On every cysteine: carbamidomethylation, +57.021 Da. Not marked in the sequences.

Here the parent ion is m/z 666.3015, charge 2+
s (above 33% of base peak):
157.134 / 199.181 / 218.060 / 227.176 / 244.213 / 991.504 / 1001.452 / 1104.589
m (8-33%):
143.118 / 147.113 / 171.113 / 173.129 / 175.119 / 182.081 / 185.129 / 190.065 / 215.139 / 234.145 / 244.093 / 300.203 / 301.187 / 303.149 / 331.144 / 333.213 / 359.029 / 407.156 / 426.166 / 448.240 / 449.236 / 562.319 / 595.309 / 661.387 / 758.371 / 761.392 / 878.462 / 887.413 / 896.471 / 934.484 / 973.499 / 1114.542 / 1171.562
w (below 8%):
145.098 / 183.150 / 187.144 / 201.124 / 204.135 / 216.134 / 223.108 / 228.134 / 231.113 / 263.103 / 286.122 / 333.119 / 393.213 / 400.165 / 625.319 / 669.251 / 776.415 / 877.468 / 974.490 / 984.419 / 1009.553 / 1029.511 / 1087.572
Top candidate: CGINEYFDVSK [99%]
Mods: only the fixed ones | Monoisotopic mass: 1330.5864 Da | Error: +1.6 ppm | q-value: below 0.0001 | Protein: Receptor protein kinase, putative (EHI_037140, C4M7N9) | Protein positions: 138-148
Labelled peaks: 147.113 y1, 190.065 a2, 216.134 y2-H2O, 218.060 b2, 234.145 y2, 303.149 a3, 331.144 b3, 333.213 y3, 407.156 int. NEY, 426.166 int. YFD, 448.240 y4, 595.309 y5, 758.371 y6, 887.413 y7, 1001.452 y8, 1114.542 y9, 1171.562 y10

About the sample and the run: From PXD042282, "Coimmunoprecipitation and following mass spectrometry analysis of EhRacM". Source species: Entamoeba histolytica HM-1:IMSS. Experimental condition: strain: HM-1:IMSS; material: trophozoites; genotype: HA-EhRacM overexpression; treatment: DSP crosslinking; medium: BIS medium; extract: anti-HA co-immunoprecipitation eluate. Protein cleavage by trypsin. Data acquired on Orbitrap Fusion Lumos.